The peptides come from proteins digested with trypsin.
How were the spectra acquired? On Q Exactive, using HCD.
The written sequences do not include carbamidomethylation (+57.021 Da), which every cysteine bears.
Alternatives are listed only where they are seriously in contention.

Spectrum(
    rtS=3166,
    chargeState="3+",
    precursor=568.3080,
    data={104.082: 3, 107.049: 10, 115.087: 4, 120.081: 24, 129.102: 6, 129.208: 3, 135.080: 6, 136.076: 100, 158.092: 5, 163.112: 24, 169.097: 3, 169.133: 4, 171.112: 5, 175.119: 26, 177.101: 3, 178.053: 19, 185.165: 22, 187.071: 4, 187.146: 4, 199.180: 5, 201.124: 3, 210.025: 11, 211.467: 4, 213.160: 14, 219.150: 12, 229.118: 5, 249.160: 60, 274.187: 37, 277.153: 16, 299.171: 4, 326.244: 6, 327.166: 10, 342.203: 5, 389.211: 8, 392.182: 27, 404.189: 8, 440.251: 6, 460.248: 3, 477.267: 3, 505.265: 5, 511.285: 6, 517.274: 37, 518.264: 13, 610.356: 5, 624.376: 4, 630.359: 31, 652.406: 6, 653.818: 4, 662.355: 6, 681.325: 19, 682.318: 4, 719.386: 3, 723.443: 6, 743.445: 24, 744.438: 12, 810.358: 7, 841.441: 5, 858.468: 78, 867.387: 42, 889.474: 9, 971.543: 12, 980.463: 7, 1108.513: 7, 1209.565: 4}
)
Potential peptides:
1. LVLAPTGALGEYEDVR (secure)
Modified residues: none
Formula: C76H123N19O25
Monoisotopic mass: 1701.8938 Da
Precursor mass error: +4.9 ppm
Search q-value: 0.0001
Residues the ladder does not order: L1-V2
Peaks accounted for: 175.119 = y1, 274.187 = y2, 389.211 = y3, 518.264 = y4, 681.325 = y5, 810.358 = y6, 867.387 = y7, 980.463 = y8, 1108.513 = y10, 1209.565 = y11, 653.818 = y12++, 213.160 = b2, 326.244 = b3, 652.406 = b7, 723.443 = b8, 158.092 = y1-NH3, 185.165 = a2, 299.171 = internal GALG, 327.166 = internal APTG, 440.251 = internal PTGAL, 136.076 = immonium Y